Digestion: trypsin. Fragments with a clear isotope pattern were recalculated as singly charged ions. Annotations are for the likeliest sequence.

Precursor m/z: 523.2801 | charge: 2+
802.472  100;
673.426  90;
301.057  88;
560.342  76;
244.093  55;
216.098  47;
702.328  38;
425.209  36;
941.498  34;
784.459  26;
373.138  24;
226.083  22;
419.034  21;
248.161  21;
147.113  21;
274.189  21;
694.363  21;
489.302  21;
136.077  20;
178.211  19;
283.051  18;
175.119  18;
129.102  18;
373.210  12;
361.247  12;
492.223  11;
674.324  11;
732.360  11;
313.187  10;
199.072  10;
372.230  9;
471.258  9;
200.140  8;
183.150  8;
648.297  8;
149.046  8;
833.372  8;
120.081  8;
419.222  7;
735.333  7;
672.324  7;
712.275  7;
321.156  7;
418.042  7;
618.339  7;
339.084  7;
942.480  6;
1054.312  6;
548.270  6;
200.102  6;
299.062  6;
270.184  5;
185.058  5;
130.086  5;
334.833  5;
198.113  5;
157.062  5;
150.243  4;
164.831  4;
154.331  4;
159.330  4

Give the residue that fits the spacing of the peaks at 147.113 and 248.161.
The two peaks differ by 101.048; this matches threonine (T), residue mass 101.048.

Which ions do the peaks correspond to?
147.113 → y1 +K
248.161 → y2 +T
361.247 → y3 +I
489.302 → y4 +Q
560.342 → y5 +A
673.426 → y6 +L
802.472 → y7 +E
244.093 → b2 +NE
373.138 → b3 +E
129.102 → y1-18
130.086 → y1-17
784.459 → y7-18
226.083 → b2-18
216.098 → a2
200.102 → AQ internal
313.187 → LAQ internal

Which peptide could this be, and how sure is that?
NEELAQITK [very high, 99%]

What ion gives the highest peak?
m/z 802.472 is y7: the last 7 residues (ELAQITK), charge 1+.

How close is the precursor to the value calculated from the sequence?
m/z (calc) = 523.2798; error = +0.5 ppm.